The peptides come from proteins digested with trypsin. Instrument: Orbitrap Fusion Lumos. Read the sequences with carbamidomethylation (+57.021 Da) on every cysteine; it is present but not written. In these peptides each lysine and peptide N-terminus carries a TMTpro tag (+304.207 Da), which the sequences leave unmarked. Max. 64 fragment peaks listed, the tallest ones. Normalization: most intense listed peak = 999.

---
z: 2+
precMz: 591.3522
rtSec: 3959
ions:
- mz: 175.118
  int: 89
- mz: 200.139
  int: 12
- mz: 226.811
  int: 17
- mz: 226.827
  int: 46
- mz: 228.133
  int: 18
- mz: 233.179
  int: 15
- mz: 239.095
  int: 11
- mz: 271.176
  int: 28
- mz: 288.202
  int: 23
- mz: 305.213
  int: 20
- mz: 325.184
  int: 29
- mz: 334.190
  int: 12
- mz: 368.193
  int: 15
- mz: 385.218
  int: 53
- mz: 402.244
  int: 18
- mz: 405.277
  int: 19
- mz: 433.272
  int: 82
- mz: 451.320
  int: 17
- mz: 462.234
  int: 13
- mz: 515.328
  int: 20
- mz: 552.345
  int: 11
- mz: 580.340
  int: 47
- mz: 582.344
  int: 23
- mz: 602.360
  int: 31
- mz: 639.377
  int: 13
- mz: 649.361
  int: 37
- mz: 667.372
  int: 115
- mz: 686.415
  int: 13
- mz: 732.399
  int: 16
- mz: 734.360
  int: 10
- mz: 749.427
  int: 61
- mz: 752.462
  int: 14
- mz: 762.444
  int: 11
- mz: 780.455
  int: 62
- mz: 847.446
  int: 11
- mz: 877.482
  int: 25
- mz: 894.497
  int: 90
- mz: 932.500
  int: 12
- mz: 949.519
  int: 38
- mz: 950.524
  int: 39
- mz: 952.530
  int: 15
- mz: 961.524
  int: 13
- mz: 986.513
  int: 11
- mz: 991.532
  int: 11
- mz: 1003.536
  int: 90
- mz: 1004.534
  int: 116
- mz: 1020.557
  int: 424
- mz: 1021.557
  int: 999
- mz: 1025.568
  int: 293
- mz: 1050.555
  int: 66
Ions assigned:
ion	m/z
y1	175.118
y2-NH3	271.176
y2	288.202
tag ion	305.213
y3-NH3	385.218
y3	402.244
a1	405.277
b1	433.272
int(FSLN)	462.234
y4	515.328
a2	552.345
b2	580.340
p-H2O 2+	582.344
y5	602.360
a3	639.377
b3-H2O	649.361
b3	667.372
y6-NH3	732.399
y6	749.427
a4	752.462
b4-H2O	762.444
b4	780.455
b5	894.497
Best hit: QFSLNLR 99%
Elemental formula: C47[13C]7H89N13[15N]2O14
Monoisotopic mass: 1180.6889 Da
Error: +0.8 ppm
Bonds covered: 6 of 6
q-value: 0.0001
Order taken from the database: none